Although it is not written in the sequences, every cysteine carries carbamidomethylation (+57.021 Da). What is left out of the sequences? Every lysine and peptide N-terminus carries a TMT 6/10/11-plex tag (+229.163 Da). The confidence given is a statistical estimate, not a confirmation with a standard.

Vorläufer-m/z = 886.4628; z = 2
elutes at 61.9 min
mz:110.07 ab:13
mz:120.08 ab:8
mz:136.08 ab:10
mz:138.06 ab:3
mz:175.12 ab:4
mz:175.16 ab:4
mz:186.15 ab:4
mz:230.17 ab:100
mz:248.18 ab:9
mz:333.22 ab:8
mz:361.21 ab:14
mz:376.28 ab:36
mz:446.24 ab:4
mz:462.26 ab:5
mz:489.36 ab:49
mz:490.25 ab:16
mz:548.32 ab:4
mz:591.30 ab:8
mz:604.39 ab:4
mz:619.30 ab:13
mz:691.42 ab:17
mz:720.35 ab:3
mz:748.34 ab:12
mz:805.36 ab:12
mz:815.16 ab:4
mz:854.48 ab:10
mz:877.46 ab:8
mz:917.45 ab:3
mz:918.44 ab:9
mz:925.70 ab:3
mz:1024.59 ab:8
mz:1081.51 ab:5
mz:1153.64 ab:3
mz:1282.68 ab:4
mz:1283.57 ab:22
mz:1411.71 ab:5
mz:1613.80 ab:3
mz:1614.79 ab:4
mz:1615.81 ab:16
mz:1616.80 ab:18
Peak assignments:
* 136.08 = immonium Y
* 230.17 = whole tag
* 333.22 = a1
* 361.21 = b1
* 376.28 = y1
* 462.26 = a2
* 489.36 = y2
* 490.25 = b2
* 591.30 = a3
* 604.39 = y3
* 619.30 = b3
* 691.42 = y4
* 720.35 = a4
* 748.34 = b4
* 805.36 = b5
* 854.48 = y5
* 877.46 = parent-H2O 2+
* 918.44 = b6
* 1024.59 = y7
* 1081.51 = b7
* 1153.64 = y8
* 1282.68 = y9
* 1283.57 = b9
* 1411.71 = y10
Sequence: MEEEGLYSDLK (secure, 99%)
Theoretical neutral mass: 1770.9115 Da
Precursor mass error: -0.3 ppm
Cleavages seen: 10 of 10
Protein match: T-cell surface glycoprotein CD3 zeta chain (cd247, I3JR30)
Measured neutral mass: 1770.911 Da

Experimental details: Taxon: Oreochromis niloticus niloticus. Peptides were generated by digestion with trypsin. MS/MS on Q Exactive, fragmentation by HCD.